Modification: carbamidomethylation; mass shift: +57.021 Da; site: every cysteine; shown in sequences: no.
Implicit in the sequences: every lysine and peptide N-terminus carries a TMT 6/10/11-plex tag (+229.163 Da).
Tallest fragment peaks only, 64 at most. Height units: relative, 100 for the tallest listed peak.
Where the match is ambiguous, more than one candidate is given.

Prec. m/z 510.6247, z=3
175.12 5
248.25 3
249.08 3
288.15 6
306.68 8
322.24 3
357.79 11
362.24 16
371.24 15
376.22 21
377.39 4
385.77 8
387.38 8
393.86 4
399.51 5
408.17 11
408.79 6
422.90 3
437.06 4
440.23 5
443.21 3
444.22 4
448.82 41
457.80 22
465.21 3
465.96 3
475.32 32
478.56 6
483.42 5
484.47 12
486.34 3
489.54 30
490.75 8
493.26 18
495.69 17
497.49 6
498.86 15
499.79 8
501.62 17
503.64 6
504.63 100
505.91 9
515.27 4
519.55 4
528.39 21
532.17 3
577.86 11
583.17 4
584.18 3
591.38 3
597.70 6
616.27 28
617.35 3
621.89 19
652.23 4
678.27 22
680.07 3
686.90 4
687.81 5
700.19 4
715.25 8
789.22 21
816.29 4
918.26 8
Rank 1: GGNANATVTQVLR
Probability correct: 99%
Mods: only the fixed ones | Calculated mass: 1528.8524 Da | Mass error: -0.1 ppm | Matched intensity: 44% | Backbone bonds with an ion: 9 of 12 | Species: Mus musculus
Fragment ions: 175.12 (y1+); 288.15 (y2+); 357.79 (b6++); 387.38 (y3+); 408.17 (b7++); 444.22 (y8++); 448.82 (b8-H2O++); 457.80 (b8++); 501.62 (y9++); 504.63 (precursor-H2O+++); 515.27 (y4+); 616.27 (y5+); 617.35 (y5+ 13C); 621.89 (b11++); 678.27 (b12++); 715.25 (y6+); 816.29 (y7+)

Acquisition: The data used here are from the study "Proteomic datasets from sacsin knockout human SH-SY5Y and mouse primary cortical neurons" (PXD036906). Sample species: Mus musculus. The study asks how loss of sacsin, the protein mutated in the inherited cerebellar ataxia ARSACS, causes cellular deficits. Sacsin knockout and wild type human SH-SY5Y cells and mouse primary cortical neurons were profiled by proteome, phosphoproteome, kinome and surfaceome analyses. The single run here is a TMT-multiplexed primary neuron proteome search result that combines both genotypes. The peptides result from digestion with trypsin. Fragmentation mode: CID. Expect fragment mass errors of up to 0.5 m/z.